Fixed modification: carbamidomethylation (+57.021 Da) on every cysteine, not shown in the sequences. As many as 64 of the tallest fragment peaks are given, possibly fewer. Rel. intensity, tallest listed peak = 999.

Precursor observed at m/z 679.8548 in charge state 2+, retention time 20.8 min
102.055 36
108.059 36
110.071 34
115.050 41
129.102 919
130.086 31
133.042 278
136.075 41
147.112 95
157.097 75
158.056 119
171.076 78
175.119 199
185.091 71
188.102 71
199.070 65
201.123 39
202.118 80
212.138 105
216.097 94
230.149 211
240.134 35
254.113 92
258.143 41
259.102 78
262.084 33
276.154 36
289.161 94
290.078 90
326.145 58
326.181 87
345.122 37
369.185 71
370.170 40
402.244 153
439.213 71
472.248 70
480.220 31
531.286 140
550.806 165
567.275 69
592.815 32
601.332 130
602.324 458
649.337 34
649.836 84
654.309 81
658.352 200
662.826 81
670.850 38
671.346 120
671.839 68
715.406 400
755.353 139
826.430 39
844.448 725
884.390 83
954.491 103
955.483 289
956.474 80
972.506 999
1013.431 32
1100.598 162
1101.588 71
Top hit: ADAETRLAEVQR (prob. 0.80)
Assigned peaks: y(1) = 175.119, y(3) = 402.244, y(4) = 531.286, y(5) = 602.324, y(6) = 715.406, y(9) = 1101.588, precursor-H2O++ = 670.850, imm E = 102.055

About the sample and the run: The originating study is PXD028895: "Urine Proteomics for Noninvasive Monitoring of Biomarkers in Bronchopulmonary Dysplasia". The sample originates from Homo sapiens. Protein cleavage by trypsin. The measurements used Q Exactive as the mass spectrometer and HCD for fragmentation.